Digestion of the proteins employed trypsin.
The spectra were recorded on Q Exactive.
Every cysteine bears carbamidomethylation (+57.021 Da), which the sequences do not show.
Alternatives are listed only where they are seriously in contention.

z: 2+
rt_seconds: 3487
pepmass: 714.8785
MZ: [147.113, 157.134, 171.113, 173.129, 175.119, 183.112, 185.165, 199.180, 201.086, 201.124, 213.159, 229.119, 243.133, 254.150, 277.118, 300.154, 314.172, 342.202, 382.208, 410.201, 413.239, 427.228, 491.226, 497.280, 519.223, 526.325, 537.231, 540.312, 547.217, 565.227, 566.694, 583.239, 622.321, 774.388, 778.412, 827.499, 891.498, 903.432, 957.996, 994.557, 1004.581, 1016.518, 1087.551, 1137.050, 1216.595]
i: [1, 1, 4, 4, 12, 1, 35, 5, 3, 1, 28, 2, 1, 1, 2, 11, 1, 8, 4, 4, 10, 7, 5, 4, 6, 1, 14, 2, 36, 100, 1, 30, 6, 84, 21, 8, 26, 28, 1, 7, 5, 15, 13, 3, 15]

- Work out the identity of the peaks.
  y_7 (774.388), a_2 (185.165), y_8 (903.432), b_2 (213.159), y_11 (1216.595), y_9 (1016.518), y_10 (1087.551), y_1 (175.119), internal VQ(+0.98)A (300.154), b_4 (413.239), b_3 (342.202), internal Q(+0.98)A (201.086), internal VQ(+0.98) (229.119), internal VQ(+0.98)-28 (201.124), internal LE (243.133), b_5 (526.325), internal Q(+0.98)AL (314.172)

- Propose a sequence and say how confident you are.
  - LVQ(+0.98)ALEPWTGSAR (confidence 0.99)